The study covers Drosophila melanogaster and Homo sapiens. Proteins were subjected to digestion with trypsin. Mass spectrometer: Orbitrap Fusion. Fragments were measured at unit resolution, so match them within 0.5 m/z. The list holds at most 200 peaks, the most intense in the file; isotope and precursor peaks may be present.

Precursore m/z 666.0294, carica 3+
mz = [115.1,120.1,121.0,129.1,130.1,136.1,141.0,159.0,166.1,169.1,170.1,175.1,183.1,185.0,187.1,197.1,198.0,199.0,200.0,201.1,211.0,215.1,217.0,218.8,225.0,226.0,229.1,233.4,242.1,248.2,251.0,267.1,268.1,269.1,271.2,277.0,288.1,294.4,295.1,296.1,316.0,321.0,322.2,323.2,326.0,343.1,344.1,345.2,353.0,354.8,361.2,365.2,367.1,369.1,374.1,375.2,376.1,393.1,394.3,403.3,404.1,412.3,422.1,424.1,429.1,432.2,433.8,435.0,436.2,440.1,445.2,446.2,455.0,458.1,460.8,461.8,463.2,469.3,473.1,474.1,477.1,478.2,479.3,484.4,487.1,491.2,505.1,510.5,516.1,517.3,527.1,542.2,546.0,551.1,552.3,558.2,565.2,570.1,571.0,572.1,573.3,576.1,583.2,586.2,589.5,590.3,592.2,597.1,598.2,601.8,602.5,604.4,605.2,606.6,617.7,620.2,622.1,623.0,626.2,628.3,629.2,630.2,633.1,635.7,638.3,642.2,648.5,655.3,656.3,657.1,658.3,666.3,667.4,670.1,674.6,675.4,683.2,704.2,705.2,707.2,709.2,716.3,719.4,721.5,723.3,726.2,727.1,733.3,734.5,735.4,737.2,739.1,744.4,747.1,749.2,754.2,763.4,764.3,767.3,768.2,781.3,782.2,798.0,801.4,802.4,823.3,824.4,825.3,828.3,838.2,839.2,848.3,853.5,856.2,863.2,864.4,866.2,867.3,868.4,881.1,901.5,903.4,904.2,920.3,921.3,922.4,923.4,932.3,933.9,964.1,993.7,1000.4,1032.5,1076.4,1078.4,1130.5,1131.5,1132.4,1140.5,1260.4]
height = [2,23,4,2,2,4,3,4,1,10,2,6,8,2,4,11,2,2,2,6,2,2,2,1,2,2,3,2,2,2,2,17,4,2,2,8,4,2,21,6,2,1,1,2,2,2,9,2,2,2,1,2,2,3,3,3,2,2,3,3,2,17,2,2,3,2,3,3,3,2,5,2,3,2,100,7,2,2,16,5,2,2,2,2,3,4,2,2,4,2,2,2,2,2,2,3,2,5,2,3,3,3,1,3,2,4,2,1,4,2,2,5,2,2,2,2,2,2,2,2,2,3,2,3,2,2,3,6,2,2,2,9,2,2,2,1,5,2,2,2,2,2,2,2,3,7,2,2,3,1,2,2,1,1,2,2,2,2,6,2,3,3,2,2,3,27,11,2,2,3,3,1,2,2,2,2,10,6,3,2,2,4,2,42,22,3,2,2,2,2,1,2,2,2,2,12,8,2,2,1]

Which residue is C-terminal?
The residue is arginine (R).

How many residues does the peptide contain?
The peptide is 16 residues long.

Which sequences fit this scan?
FFVPVFEPLPPQYFLR
P(correct): 95%

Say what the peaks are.
120.1,immonium F
267.1,a2
277.0,b2-H2O
288.1,y2
295.1,b2
412.3,y6^2
460.8,y7^2
473.1,b4-H2O or b8-H2O^2
491.2,b4
590.3,b5
598.2,y4
630.2,y10^2
726.2,y5
727.1,y5 iso1
737.2,b6
823.3,y6
824.4,y6 iso1
866.2,b7
867.3,b7 iso1
920.3,y7
921.3,y7 iso1
1130.5,y9
1131.5,y9 iso1